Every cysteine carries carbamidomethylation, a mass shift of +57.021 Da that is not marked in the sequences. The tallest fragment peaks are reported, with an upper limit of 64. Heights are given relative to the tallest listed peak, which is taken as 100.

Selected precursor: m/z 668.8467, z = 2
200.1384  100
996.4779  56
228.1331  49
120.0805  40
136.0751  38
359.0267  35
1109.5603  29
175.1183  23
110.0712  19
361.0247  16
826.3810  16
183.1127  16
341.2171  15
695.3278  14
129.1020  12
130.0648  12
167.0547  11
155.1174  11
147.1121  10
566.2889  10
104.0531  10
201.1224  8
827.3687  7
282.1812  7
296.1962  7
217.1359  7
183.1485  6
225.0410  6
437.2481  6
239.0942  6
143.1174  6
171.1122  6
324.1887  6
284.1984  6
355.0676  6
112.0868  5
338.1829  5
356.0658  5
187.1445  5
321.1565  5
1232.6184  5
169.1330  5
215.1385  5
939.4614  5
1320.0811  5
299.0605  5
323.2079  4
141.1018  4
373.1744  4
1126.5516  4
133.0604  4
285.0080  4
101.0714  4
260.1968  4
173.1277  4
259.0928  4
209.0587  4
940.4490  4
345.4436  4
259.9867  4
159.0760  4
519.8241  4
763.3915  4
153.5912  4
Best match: NLIGLMEEVYR [secure]
Error: -5.1 ppm | Bond coverage: 9 of 10 | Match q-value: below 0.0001 | Taxon: Nitrospira moscoviensis | Neutral mass: 1335.679 Da | Residues the ladder does not order: N1-L2
Ions assigned: 104.0531 imm(M); 112.0868 imm(R-17); 136.0751 imm(Y); 143.1174 int IG-28; 171.1122 int IG; 175.1183 y1; 200.1384 a2; 228.1331 b2; 259.0928 int EE; 284.1984 int LIG; 321.1565 y2-17; 323.2079 b3-18; 324.1887 b3-17; 338.1829 y2; 341.2171 b3; 437.2481 y3; 566.2889 y4; 695.3278 y5; 826.3810 y6; 939.4614 y7; 996.4779 y8; 1109.5603 y9

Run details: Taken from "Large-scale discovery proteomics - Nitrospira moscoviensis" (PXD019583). The biological material was derived from Nitrospira moscoviensis. Sample conditions: run type: fraction series; strain: M-1; genome: NZ_CP011801.1; material: cells; medium: NOB mineral salts medium with nitrite; setting: membrane bioreactor, steady state; extract: soluble protein fraction, high pH reversed-phase fractionated; fraction: high pH fraction 8. Peptides were produced with trypsin as the protease. Spectrometer: Q Exactive.